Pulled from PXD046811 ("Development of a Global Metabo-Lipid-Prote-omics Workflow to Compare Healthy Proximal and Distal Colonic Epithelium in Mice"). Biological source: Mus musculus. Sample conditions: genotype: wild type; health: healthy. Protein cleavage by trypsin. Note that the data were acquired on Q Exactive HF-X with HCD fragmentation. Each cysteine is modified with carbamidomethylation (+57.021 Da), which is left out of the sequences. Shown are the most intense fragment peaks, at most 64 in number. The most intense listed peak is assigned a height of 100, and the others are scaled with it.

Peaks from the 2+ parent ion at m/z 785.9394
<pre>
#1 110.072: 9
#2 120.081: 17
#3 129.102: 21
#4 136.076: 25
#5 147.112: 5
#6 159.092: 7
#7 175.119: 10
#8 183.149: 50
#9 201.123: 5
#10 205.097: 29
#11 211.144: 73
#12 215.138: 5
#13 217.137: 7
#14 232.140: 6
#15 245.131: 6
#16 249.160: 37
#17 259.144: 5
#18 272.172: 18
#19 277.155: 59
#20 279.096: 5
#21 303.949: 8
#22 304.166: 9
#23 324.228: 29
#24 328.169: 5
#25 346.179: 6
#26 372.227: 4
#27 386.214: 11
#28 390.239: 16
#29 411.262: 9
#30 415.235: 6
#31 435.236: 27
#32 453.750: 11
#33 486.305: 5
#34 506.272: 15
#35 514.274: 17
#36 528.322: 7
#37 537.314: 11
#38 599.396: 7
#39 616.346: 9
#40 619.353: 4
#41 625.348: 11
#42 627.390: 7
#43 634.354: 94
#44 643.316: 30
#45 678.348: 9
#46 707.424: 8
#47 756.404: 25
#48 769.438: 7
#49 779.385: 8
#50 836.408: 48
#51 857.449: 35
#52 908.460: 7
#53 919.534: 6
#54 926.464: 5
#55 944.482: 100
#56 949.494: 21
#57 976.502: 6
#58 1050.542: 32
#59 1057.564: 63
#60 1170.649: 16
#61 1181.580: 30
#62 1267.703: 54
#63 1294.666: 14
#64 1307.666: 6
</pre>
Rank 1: FGVPLLSTLEQNPR - 0.90
Modified residues: none | Intensity explained: 58% | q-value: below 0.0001
Fragment annotation: 120.081 [immonium F], 175.119 [y1], 183.149 [PL-CO internal], 201.123 [LS internal], 205.097 [b2], 211.144 [PL internal], 215.138 [TL internal], 272.172 [y2], 304.166 [b3], 324.228 [PLL internal], 386.214 [y3], 411.262 [PLLS internal], 514.274 [y4], 599.396 [a6], 625.348 [y11-H2O++], 627.390 [b6], 634.354 [y11++], 643.316 [y5], 756.404 [y6], 857.449 [y7], 926.464 [y8-H2O], 944.482 [y8], 1057.564 [y9], 1170.649 [y10], 1267.703 [y11]